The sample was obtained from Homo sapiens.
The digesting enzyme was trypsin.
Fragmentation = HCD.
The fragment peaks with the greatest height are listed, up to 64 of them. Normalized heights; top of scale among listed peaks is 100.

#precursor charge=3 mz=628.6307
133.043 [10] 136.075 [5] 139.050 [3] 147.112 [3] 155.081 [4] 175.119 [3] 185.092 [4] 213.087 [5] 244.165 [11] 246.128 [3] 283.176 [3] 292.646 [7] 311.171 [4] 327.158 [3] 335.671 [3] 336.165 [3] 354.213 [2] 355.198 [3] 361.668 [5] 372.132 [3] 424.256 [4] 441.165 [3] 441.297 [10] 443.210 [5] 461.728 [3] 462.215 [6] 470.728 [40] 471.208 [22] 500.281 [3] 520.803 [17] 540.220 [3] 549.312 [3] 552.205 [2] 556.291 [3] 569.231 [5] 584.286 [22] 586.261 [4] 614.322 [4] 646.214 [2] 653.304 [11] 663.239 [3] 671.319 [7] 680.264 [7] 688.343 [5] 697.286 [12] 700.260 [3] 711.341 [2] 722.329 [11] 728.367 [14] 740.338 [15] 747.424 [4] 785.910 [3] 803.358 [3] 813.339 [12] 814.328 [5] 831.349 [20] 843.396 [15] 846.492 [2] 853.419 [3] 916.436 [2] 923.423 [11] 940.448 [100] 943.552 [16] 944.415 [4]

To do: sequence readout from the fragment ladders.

A precursor at m/z 628.6307 with charge 3+ means a neutral mass of 1882.870 Da.

The y-ion series, read from the C-terminus, with a start of 19.018 (water plus a proton):
y1 147.112: +128.094 = K
y2 244.165: +97.053 = P
y4 500.281: +256.116 = possibly Q + Q
y5 614.322: +114.041 = N
y6 728.367: +114.045 = N
y7 843.396: +115.029 = D
y8 940.448: +97.052 = P
Remainder from the last y ion to MH+: 943.43 = a stretch that the mass alone does not identify

b ladder from the N-terminus, baseline proton = 1.007:
b(n) 372.132: +371.125 = a stretch that the mass alone does not identify
b(n) 471.208: +99.076 = V
b(n) 584.286: +113.078 = L/I
b(n) 671.319: +87.033 = S
b(n) 831.349: +160.030 = C(+57.02)

Given the precursor mass, the b ion at 831.349 and the y ion at 940.448 break bonds that are 113.09 apart: L/I

From these steps alone: [371.125]VLSC[+57.0215]LPDNN[256.116]PK. Any L could be I.

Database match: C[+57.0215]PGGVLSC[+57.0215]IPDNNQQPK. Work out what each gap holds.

C[+57.0215]PGG weighs 371.126, for the gap of 371.125.
QQ weighs 256.117, for the gap of 256.116.
The whole peptide comes to 1882.867 Da, against 1882.870 measured.

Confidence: 99%
Annotated peaks: y8 (940.448), y8²⁺ (470.728), b5 (471.208), b6 (584.286), b8 (831.349), y7 (843.396), y6 (728.367), b8-H2O (813.339), int. PDNNQQ (697.286), y2 (244.165), y8-NH3 (923.423), b7-H2O (653.304), a1 (133.043), b7 (671.319), y8-NH3²⁺ (462.215), int. PD (213.087), int. PDNNQ (569.231), a5 (443.210), int. PGGV (311.171), y5 (614.322), int. PG (155.081), int. PD-CO (185.092), int. PGGVL (424.256), y16-H2O²⁺ (853.419), a8 (803.358), b4 (372.132), a6 (556.291), y1 (147.112), y4 (500.281), y3-NH3 (355.198), y8-H2O²⁺ (461.728), y3-H2O (354.213), y6-NH3 (711.341)